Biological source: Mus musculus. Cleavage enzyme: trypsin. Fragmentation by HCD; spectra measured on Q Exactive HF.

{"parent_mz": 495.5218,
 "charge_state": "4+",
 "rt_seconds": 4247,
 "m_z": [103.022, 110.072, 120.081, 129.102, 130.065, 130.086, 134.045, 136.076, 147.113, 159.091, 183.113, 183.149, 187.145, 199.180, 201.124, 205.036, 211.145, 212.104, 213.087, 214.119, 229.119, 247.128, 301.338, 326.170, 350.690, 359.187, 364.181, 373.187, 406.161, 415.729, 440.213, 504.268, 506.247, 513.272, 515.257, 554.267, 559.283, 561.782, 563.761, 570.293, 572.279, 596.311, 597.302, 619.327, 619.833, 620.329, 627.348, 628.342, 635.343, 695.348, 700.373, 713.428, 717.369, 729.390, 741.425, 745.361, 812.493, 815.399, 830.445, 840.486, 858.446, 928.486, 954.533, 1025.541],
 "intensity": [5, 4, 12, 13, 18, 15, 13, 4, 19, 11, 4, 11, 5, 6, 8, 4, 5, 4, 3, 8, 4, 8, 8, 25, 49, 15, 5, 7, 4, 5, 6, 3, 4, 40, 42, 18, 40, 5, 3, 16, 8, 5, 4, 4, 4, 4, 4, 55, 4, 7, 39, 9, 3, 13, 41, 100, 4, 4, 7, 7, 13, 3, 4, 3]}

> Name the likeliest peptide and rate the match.
TRAADLLVNPLDPRNADK
Certainty: 99%

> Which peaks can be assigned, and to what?
129.102 (y1-H2O), 130.086 (y1-NH3), 147.113 (y1), 183.149 (int(PL-CO)), 201.124 (int(DL-CO)), 211.145 (int(PL)), 212.104 (int(NP)), 213.087 (int(DP)), 214.119 (int(VN)), 229.119 (int(DL)), 326.170 (int(PLD)), 350.690 (y6 2+), 440.213 (int(NPLD)), 504.268 (y9-H2O 2+), 513.272 (y9 2+), 515.257 (b5), 554.267 (int(PRNAD)), 561.782 (y10-NH3 2+), 570.293 (y10 2+), 619.833 (y11 2+), 628.342 (b6), 700.373 (y6), 713.428 (a7), 741.425 (b7), 812.493 (a8), 815.399 (y7), 840.486 (b8), 928.486 (y8), 954.533 (b9), 1025.541 (y9)